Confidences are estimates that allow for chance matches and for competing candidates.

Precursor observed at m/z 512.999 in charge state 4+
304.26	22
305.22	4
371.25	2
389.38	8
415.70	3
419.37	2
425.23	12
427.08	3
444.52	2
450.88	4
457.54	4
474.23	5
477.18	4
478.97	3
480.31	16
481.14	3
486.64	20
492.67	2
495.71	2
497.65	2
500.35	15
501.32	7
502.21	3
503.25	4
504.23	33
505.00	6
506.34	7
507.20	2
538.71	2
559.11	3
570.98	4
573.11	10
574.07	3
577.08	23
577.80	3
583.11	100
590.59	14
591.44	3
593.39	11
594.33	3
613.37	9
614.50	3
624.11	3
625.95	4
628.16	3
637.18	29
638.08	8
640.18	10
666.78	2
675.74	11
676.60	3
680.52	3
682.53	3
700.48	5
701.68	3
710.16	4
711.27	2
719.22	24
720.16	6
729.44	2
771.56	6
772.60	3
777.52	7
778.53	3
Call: RVDELSAVHHQPSSSDER, near certain, 99%
Mods: none; Formula: C83H133N29O32; Intensity explained: 69%; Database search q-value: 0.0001; Measured neutral mass: 2047.967 Da
Assigned peaks:
- 304.26: y2
- 371.25: b3
- 419.37: y3
- 425.23: b11+++
- 486.64: b13+++
- 500.35: b4
- 501.32: b4 isotope
- 504.23: b9++
- 506.34: y4
- 507.20: y4 isotope
- 573.11: b10++
- 583.11: b16+++
- 590.59: y10++
- 593.39: y5
- 594.33: y5 isotope
- 613.37: b5
- 614.50: b5 isotope
- 637.18: b11++
- 640.18: y11++
- 675.74: y12++
- 700.48: b6
- 701.68: b6 isotope
- 719.22: y13++
- 771.56: b7
- 777.52: y7
- 778.53: y7 isotope

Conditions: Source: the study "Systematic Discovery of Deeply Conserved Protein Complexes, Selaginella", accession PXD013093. The sample derives from Selaginella moellendorffii. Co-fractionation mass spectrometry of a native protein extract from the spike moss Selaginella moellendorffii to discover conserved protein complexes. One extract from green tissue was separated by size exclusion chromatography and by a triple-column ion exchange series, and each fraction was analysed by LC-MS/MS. Proteins were digested with trypsin. The mass spectrometer was Orbitrap Fusion Lumos. The fragment scans are low resolution (about ±0.5 m/z).